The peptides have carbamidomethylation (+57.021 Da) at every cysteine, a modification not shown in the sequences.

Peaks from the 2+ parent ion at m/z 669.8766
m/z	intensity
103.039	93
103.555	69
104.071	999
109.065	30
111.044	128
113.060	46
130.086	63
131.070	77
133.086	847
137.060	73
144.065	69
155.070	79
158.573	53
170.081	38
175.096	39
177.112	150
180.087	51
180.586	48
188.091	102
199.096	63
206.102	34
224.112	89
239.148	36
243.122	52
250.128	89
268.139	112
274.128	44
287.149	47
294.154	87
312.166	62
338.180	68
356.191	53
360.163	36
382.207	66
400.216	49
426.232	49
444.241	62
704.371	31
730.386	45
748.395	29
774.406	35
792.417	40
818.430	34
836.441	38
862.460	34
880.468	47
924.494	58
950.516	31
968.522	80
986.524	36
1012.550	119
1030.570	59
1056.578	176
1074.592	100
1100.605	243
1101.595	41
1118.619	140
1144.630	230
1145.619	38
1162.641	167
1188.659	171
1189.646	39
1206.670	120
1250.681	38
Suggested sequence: VHARITDSPSVR via the M+1 peak
Estimated confidence: 0.40
Ion assignments:
103.039	93	n/a
103.555	69	n/a
104.071	999	n/a
109.065	30	n/a
111.044	128	n/a
113.060	46	n/a
130.086	63	n/a
131.070	77	n/a
133.086	847	n/a
137.060	73	n/a
144.065	69	n/a
155.070	79	n/a
158.573	53	n/a
170.081	38	n/a
175.096	39	n/a
177.112	150	n/a
180.087	51	n/a
180.586	48	n/a
188.091	102	n/a
199.096	63	n/a
206.102	34	n/a
224.112	89	n/a
239.148	36	n/a
243.122	52	n/a
250.128	89	n/a
268.139	112	n/a
274.128	44	n/a
287.149	47	n/a
294.154	87	n/a
312.166	62	n/a
338.180	68	n/a
356.191	53	n/a
360.163	36	n/a
382.207	66	n/a
400.216	49	n/a
426.232	49	n/a
444.241	62	n/a
704.371	31	n/a
730.386	45	n/a
748.395	29	n/a
774.406	35	n/a
792.417	40	n/a
818.430	34	n/a
836.441	38	n/a
862.460	34	b8-H2O
880.468	47	b8
924.494	58	n/a
950.516	31	n/a
968.522	80	n/a
986.524	36	n/a
1012.550	119	y9-H2O
1030.570	59	y9
1056.578	176	n/a
1074.592	100	n/a
1100.605	243	n/a
1101.595	41	y10
1118.619	140	n/a
1144.630	230	n/a
1145.619	38	b11-H2O
1162.641	167	n/a
1188.659	171	n/a
1189.646	39	n/a
1206.670	120	n/a
1250.681	38	n/a

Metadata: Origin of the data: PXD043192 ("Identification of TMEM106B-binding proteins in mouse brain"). The specimen is from Mus musculus. Sample conditions: material: brain; extract: anti-TMEM106B immunoprecipitate. Enzyme used for proteolysis: trypsin. The data come from Q Exactive.